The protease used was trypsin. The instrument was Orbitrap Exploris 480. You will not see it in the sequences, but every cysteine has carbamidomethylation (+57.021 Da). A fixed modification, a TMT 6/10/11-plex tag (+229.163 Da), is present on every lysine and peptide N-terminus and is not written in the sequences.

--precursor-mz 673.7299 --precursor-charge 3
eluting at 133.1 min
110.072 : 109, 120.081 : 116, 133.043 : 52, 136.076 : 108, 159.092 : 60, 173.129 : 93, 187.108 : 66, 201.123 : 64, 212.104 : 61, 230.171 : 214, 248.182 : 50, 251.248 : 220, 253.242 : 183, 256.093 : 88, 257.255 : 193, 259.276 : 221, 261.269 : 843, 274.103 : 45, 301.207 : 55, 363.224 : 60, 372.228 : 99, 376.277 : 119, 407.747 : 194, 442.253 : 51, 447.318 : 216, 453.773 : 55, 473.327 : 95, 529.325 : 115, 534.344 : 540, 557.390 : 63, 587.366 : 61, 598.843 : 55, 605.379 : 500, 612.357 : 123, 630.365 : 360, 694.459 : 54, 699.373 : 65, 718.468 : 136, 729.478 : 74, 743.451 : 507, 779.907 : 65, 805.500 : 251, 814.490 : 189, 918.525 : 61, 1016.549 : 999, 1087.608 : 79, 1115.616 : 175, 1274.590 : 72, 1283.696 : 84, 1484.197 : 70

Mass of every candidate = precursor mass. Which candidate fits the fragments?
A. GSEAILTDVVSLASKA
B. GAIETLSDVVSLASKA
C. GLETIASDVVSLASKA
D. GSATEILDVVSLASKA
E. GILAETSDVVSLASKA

It's C: GLETIASDVVSLASKA. Count the b and y ions that match: 7 for A, 8 for B, 11 for C, 7 for D and 8 for E.

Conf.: confident
Peak identities: 173.129: internal SL-28 | 187.108: internal VS | 201.123: internal SL | 230.171: cleaved tag | 256.093: internal ASD-18 | 274.103: internal ASD | 447.318: y2 | 529.325: b3 | 534.344: y3 | 605.379: y4 | 612.357: b4-18 | 630.365: b4 | 718.468: y5 | 743.451: b5 | 805.500: y6 | 814.490: b6 | 1016.549: b8 | 1115.616: b9 | 1283.696: b11-18